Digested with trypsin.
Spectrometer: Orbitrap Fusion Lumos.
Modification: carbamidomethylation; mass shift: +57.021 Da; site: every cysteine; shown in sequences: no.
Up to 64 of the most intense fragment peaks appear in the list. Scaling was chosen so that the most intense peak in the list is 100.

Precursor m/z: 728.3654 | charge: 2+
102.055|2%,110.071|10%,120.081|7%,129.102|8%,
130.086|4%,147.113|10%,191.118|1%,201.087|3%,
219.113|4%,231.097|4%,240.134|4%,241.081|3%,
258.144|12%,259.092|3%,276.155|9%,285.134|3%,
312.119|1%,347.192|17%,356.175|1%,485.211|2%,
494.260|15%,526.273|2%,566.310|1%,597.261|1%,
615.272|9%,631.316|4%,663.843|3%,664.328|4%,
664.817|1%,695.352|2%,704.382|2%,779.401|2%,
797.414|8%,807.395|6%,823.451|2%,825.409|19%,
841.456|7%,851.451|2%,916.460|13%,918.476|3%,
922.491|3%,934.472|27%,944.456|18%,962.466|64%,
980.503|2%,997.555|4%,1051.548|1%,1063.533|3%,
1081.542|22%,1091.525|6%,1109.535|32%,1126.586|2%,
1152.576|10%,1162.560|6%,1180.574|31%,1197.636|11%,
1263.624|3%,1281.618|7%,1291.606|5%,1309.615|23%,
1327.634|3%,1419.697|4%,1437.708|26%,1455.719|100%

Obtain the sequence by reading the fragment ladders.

Precursor m/z = 728.3654, charge = 2+, neutral mass = 1454.716 Da.

y ladder (C-terminus first), start = water + proton (19.018):
y1 147.113: +128.095 = K
y2 276.155: +129.042 = E
y3 347.192: +71.037 = A
y4 494.260: +147.068 = F
y5 631.316: +137.056 = H
y7 841.456: +210.140 = a gap that could be L/I + P
y8 997.555: +156.099 = R
y10 1197.636: +200.081 = a gap that could be A + E
Whole peptide (MH+) minus the last y ion: 258.09 = perhaps E + E

For the b series, read from the N-terminus and start from a proton (1.007):
b2 259.092: +258.085 = perhaps E + E
b ion 615.272: +356.180 = a gap, left open
b ion 825.409: +210.137 = a gap that could be L/I + P
b ion 962.466: +137.057 = H
b ion 1109.535: +147.069 = F
b ion 1180.574: +71.039 = A
b ion 1309.615: +129.041 = E
How far from the last b ion to MH+ minus water? 128.10 = K

What the steps support is <258.085><200.081>R<210.137>HFAEK; they leave the rest open.

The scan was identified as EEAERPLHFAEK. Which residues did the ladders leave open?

258.085 Da is EE, whose residues add up to 258.085.
200.081 Da is AE, whose residues add up to 200.080.
210.137 Da is PL, whose residues add up to 210.137.
Peptide mass: 1454.715 Da (calculated).

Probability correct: 99%
Assigned peaks: 102.055 a1; 110.071 imm(H); 120.081 imm(F); 129.102 y1-H2O; 130.086 y1-NH3; 147.113 y1; 191.118 internal-FA-CO; 201.087 internal-EA; 219.113 internal-FA; 231.097 a2; 241.081 b2-H2O; 258.144 y2-H2O; 259.092 b2; 276.155 y2; 285.134 internal-HF; 312.119 b3-H2O; 347.192 y3; 485.211 internal-HFAE; 494.260 y4; 566.310 internal-PLHFA; 597.261 b5-H2O; 615.272 b5; 631.316 y5; 663.843 y11^2+; 695.352 internal-PLHFAE; 797.414 a7; 807.395 b7-H2O; 823.451 y7-H2O; 825.409 b7; 841.456 y7; 934.472 a8; 944.456 b8-H2O; 962.466 b8; 997.555 y8; 1081.542 a9; 1091.525 b9-H2O; 1109.535 b9; 1152.576 a10; 1162.560 b10-H2O; 1180.574 b10; 1197.636 y10; 1281.618 a11; 1291.606 b11-H2O; 1309.615 b11; 1455.719 p